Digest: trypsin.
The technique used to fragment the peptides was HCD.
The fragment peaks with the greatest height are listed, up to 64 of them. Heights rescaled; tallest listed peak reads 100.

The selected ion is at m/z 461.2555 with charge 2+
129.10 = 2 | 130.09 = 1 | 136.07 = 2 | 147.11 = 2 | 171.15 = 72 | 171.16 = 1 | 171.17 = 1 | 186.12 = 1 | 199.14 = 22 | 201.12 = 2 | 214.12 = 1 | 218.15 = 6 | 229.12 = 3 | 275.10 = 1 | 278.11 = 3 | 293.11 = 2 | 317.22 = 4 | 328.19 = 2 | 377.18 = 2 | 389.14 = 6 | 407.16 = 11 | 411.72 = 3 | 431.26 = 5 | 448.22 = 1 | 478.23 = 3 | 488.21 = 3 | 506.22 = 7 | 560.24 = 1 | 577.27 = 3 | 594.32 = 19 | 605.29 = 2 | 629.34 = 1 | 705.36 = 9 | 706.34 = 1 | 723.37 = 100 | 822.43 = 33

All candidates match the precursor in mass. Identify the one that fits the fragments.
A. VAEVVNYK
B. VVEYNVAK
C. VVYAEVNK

B
In terms of matched b and y ions, the counts are 3 for A, 11 for B and 5 for C.

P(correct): 99%
Identified fragments: 147.11 y1 | 218.15 y2 | 317.22 y3 | 431.26 y4 | 594.32 y5 | 723.37 y6 | 822.43 y7 | 411.72 y7^2 | 199.14 b2 | 328.19 b3 | 605.29 b5 | 129.10 y1-H2O | 130.09 y1-NH3 | 201.12 y2-NH3 | 705.36 y6-H2O | 706.34 y6-NH3 | 171.15 a2 | 186.12 int. NV-CO | 214.12 int. NV | 229.12 int. VE | 275.10 int. EY-H2O | 278.11 int. YN | 293.11 int. EY | 377.18 int. YNV | 389.14 int. EYN-H2O | 407.16 int. EYN | 448.22 int. YNVA | 506.22 int. VEYN | 136.07 Imm-Y